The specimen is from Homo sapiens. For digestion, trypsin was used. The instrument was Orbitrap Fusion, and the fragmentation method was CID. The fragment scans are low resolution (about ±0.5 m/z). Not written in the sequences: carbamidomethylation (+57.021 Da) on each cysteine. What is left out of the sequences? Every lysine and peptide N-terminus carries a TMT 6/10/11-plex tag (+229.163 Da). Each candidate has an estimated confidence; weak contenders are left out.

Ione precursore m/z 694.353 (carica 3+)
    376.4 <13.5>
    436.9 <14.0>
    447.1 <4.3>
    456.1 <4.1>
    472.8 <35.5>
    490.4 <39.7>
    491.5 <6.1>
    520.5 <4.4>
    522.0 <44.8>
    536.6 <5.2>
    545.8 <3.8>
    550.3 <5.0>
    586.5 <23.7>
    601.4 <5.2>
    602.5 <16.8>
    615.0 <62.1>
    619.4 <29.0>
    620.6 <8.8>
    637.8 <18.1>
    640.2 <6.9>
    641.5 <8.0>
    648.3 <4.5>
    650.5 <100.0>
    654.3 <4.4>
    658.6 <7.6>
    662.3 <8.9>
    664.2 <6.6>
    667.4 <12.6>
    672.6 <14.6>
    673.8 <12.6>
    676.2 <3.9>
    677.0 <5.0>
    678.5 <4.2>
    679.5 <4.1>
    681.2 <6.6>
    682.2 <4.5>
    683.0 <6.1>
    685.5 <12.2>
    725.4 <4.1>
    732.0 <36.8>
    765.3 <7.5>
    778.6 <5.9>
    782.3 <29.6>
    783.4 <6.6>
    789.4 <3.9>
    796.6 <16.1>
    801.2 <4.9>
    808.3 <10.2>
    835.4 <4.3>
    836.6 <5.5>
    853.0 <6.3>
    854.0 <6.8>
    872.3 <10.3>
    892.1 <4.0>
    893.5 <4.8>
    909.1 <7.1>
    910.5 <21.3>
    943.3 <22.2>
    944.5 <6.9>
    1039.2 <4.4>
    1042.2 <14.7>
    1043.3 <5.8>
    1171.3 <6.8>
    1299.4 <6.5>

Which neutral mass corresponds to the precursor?
By the relation M = (m/z − 1.00728) × 3, M is 2080.037 Da.

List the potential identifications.
- YGGM[+15.9949]FAAVEGAYENK [0.99]

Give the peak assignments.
{"376.4": "y1", "436.9": "b6++", "490.4": "y2", "491.5": "y2 iso1", "520.5": "y7++", "522.0": "b8++", "586.5": "b9++", "601.4": "y3-H2O", "615.0": "b10++", "619.4": "y3", "620.6": "y3 iso1", "650.5": "b11++", "654.3": "b4", "732.0": "b12++", "782.3": "y4", "783.4": "y4 iso1", "796.6": "b13++", "835.4": "y5-H2O", "872.3": "b6", "910.5": "y6", "943.3": "b7"}

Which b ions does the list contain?
b4, b6, b7, b8, b9, b10, b11, b12 and b13.